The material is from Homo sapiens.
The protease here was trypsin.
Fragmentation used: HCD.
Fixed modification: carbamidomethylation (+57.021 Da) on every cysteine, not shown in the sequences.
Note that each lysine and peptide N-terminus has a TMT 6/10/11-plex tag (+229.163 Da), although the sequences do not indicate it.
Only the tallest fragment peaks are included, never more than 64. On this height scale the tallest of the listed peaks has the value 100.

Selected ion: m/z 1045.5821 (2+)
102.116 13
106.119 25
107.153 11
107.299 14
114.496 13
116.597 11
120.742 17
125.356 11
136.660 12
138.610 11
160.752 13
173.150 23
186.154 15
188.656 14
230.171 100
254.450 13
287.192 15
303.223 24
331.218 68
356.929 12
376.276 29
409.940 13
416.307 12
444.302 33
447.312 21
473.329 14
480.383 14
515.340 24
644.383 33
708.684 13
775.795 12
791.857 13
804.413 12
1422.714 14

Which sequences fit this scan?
{"TIAECLADELINAAK": "confident, 99%"}

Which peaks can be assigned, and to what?
230.171 [tag ion] | 331.218 [b1] | 444.302 [b2] | 644.383 [b4] | 376.276 [y1] | 515.340 [b3] | 303.223 [a1] | 447.312 [y2] | 804.413 [b5] | 416.307 [a2]

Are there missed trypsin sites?
Missed sites: 0.